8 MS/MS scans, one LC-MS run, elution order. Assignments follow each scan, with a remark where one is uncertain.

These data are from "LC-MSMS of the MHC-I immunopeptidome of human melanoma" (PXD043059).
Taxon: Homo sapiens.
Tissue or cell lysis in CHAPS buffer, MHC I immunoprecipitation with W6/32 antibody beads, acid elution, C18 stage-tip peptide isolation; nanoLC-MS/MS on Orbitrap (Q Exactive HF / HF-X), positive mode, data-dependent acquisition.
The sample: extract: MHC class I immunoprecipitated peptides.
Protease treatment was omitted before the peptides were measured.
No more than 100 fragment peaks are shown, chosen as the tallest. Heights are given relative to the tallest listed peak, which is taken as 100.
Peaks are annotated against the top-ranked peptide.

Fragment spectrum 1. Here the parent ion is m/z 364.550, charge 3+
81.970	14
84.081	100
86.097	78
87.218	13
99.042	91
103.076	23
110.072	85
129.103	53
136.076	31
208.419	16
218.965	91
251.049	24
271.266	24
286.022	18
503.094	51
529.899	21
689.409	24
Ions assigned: -
Proposed sequence: not identified

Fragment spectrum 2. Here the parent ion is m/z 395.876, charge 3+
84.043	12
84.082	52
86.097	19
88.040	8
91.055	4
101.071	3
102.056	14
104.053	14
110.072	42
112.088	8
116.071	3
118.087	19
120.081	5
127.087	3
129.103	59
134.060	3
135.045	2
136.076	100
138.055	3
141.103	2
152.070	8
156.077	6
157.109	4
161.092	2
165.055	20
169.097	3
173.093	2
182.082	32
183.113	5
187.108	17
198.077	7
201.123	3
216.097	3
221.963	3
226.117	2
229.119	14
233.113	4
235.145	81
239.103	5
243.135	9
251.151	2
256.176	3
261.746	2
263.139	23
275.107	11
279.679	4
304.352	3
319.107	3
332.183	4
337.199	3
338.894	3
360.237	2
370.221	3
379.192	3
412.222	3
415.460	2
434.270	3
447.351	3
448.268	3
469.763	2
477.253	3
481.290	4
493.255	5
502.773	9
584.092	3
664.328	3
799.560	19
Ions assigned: -
Proposed sequence: no confident match

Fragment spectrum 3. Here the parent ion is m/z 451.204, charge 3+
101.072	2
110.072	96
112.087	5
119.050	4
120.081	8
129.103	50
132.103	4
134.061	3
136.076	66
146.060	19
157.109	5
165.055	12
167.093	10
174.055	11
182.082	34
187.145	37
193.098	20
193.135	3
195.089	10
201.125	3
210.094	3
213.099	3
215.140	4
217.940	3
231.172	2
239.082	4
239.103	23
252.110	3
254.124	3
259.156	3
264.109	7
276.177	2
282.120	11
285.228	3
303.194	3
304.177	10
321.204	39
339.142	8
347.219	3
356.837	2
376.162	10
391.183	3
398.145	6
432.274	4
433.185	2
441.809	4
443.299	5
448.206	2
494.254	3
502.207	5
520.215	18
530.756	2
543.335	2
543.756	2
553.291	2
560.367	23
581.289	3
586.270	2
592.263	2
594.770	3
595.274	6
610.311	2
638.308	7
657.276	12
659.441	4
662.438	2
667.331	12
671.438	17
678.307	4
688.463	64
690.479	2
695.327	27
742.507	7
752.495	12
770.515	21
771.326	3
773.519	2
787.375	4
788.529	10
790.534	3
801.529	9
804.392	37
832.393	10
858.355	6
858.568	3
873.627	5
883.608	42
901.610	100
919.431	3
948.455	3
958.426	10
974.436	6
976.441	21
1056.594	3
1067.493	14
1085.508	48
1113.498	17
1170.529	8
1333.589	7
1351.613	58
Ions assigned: -
Proposed sequence: none found

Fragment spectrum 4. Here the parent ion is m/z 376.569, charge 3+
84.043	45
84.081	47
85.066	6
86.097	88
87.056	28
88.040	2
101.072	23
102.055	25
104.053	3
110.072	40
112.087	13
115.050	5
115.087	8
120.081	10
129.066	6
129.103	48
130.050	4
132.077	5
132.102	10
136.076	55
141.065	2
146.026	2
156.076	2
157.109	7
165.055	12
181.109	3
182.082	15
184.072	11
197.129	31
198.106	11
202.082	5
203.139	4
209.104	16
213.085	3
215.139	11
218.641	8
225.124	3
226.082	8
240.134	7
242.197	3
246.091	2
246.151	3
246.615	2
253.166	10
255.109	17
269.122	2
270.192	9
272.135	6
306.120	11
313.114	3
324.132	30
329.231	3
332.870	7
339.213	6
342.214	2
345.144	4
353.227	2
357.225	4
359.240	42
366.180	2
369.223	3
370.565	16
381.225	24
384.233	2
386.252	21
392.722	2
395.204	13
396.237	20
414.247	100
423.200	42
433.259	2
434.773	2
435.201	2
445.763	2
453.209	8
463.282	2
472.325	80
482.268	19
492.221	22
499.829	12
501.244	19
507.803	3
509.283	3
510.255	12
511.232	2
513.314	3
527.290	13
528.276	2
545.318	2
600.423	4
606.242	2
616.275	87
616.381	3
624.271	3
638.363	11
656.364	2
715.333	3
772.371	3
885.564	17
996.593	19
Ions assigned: 84.081 -> imm. K-17, 86.097 -> imm. L/I, 102.055 -> a1, 112.087 -> imm. R-17, 132.102 -> y1, 203.139 -> y2, 215.139 -> a2, 225.124 -> b2-18, 342.214 -> y3-17, 359.240 -> y3, 370.565 -> precursor-18^3, 381.225 -> b3-18, 434.773 -> y7-17^2, 463.282 -> b7^2, 472.325 -> y4, 499.829 -> y8^2, 528.276 -> b4, 600.423 -> y5, 638.363 -> b5-18, 885.564 -> y7, 996.593 -> b8
Proposed sequence: ELREKLRAL [confident]
Probable second peptide in the scan: RISGVDRYY, charge 3, m/z 376.87; its peaks: 182.082 -> y1, 270.192 -> b2, 345.144 -> y2, 357.225 -> b3, 414.247 -> b4, 501.244 -> y3, 513.314 -> b5, 616.275 -> y4

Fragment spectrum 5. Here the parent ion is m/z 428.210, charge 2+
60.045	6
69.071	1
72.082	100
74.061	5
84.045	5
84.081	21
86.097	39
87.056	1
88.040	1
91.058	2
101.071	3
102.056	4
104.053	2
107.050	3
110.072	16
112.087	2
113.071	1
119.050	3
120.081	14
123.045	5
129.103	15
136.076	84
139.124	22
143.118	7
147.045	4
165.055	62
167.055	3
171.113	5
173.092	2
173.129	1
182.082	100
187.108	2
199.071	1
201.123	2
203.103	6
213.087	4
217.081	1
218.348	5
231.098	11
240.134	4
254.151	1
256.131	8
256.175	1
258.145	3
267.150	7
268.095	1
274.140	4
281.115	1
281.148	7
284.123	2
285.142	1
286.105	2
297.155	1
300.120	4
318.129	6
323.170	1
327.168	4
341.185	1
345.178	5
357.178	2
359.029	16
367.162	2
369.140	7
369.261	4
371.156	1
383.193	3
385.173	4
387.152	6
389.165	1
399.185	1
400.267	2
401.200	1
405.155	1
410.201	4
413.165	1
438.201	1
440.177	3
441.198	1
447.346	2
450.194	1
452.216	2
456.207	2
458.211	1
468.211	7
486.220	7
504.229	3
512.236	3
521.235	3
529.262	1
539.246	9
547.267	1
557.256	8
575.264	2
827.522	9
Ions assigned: 60.045 -> imm. S, 72.082 -> imm. V, 74.061 -> a1, 84.045 -> imm. E-18, 102.056 -> imm. E, 136.076 -> imm. Y, 143.118 -> internal-VA-28, 171.113 -> internal-VA, 182.082 -> y1, 187.108 -> internal-SV, 199.071 -> internal-ES-18, 203.103 -> a2, 213.087 -> b2-18, 217.081 -> internal-ES, 231.098 -> b2, 240.134 -> internal-SVA-18, 256.131 -> internal-SSV-18, 258.145 -> internal-SVA, 274.140 -> internal-SSV, 281.148 -> y2, 300.120 -> b3-18, 318.129 -> b3, 345.178 -> internal-SSVA, 387.152 -> b4-18, 405.155 -> b4, 486.220 -> b5-18, 504.229 -> b5, 547.267 -> a6, 557.256 -> b6-18, 575.264 -> b6
Proposed sequence: TESSVAVY [probable]

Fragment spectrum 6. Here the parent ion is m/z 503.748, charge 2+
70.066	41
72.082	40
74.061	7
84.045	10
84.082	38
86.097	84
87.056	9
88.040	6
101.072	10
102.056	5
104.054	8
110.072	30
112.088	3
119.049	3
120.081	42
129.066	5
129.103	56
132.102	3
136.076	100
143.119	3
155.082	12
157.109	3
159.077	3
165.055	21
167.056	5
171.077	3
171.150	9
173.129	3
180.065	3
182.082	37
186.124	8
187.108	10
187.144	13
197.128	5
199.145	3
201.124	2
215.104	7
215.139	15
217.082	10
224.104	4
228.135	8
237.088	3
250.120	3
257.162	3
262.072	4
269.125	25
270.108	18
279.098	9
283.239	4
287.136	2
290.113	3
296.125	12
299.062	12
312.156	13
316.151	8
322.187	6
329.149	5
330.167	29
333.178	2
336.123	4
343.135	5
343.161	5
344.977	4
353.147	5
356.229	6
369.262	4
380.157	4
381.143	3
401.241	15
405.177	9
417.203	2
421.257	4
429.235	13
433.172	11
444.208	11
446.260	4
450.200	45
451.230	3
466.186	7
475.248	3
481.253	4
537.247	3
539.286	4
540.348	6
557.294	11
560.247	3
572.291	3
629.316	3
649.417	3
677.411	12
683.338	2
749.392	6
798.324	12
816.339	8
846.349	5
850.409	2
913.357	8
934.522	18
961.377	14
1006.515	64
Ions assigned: 70.066 -> imm. P, 72.082 -> imm. V, 74.061 -> imm. T, 84.045 -> imm. Q-17, 86.097 -> imm. L/I, 87.056 -> imm. N, 88.040 -> imm. D, 101.072 -> imm. Q, 136.076 -> imm. Y, 155.082 -> internal-PG, 182.082 -> y1, 187.108 -> internal-DV-28, 187.144 -> a2, 197.128 -> b2-18, 215.104 -> internal-DV, 215.139 -> b2, 217.082 -> internal-TD, 228.135 -> internal-VQ, 269.125 -> internal-PGN, 279.098 -> y2-17, 296.125 -> y2, 312.156 -> b3-18, 316.151 -> internal-TDV, 330.167 -> b3, 336.123 -> y3-17, 343.161 -> internal-DVQ, 353.147 -> y3, 401.241 -> a4, 429.235 -> b4, 433.172 -> y4-17, 444.208 -> internal-TDVQ, 450.200 -> y4, 539.286 -> b5-18, 557.294 -> b5
Proposed sequence: ITDVQPGNY [confident]

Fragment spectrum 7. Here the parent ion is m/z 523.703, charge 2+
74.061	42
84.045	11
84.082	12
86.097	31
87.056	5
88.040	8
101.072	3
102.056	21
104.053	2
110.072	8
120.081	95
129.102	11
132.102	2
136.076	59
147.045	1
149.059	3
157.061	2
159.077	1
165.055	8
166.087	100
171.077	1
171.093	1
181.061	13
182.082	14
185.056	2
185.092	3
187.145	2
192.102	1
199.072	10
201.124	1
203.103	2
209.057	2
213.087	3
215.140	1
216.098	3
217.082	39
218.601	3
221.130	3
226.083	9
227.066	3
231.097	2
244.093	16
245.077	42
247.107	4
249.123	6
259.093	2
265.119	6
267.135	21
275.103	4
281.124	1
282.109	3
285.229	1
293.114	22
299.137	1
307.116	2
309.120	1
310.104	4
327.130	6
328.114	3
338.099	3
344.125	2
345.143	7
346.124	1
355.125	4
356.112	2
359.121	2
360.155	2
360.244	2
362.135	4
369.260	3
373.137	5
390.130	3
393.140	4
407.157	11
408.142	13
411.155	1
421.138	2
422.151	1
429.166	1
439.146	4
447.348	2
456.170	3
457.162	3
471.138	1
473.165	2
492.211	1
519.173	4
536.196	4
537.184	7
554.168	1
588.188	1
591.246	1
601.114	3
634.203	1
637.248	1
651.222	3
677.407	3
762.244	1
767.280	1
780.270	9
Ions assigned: 74.061 -> imm. T, 84.045 -> imm. E-18, 87.056 -> imm. N, 88.040 -> a1, 102.056 -> imm. E, 120.081 -> imm. F, 136.076 -> imm. Y, 166.087 -> y1, 203.103 -> internal-ET-28, 213.087 -> internal-ET-18, 216.098 -> internal-EN-28, 217.082 -> a2, 226.083 -> internal-EN-18, 227.066 -> b2-18, 231.097 -> internal-ET, 244.093 -> internal-EN, 245.077 -> b2, 249.123 -> y2-18, 265.119 -> internal-EY-28, 267.135 -> y2, 275.103 -> internal-EY-18, 293.114 -> internal-EY, 327.130 -> internal-NET-18, 345.143 -> internal-NET, 355.125 -> internal-ENE-18, 373.137 -> internal-ENE, 390.130 -> b3-18, 407.157 -> internal-YEN, 408.142 -> b3, 492.211 -> y4-18, 519.173 -> b4-18, 536.196 -> internal-EYEN, 537.184 -> b4, 634.203 -> b5-17, 651.222 -> b5, 780.270 -> b6
Proposed sequence: DEYENETF [probable]

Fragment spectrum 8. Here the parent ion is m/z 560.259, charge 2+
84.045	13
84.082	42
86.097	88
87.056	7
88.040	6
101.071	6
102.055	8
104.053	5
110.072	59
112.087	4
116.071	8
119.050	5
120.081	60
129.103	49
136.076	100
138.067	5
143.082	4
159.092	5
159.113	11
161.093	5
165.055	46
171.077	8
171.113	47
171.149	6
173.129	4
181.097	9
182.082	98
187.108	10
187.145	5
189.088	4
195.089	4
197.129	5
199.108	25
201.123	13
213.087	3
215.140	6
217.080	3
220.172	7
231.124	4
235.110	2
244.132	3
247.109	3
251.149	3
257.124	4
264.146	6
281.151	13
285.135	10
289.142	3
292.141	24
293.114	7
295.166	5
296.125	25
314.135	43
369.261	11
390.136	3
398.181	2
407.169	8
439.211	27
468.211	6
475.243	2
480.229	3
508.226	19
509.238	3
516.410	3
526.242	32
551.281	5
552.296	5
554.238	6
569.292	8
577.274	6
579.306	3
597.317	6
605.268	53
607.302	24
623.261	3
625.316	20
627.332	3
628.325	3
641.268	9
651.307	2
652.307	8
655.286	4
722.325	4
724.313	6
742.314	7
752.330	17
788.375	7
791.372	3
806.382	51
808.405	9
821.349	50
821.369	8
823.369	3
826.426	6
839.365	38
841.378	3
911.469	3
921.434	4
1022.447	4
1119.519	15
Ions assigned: -
Proposed sequence: unidentified